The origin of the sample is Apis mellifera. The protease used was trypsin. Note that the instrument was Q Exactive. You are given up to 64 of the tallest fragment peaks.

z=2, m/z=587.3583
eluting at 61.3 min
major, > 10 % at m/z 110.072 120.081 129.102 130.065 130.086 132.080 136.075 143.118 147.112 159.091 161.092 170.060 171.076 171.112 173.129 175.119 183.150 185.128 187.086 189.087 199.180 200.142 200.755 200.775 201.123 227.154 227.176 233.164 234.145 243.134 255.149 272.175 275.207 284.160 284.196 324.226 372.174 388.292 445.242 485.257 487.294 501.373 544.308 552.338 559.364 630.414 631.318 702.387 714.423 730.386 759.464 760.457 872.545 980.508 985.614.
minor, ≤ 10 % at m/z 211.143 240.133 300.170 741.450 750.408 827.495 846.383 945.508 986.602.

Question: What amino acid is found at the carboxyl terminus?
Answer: Lysine, written K.

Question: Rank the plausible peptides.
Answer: TSLIEELIKK
Reliability: almost certain, 99%

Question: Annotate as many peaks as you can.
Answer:
- y1-18, 129.102
- y1-17, 130.086
- y1, 147.112
- a2, 161.092
- b2-18, 171.076
- b2, 189.087
- y2, 275.207
- b3-18, 284.160
- int IEE, 372.174
- y3, 388.292
- int LIEE, 485.257
- y4, 501.373
- b5, 544.308
- y5, 630.414
- y6-18, 741.450
- y6, 759.464
- y7, 872.545
- y8, 985.614

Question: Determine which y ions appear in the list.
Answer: y1, y2, y3, y4, y5, y6, y7 and y8.

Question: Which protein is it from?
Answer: GTP cyclohydrolase 1 (LOC552075, A0A7M7RCS3), residues 401 to 410.

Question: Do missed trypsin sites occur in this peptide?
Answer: Yes: after K9 (1 in all).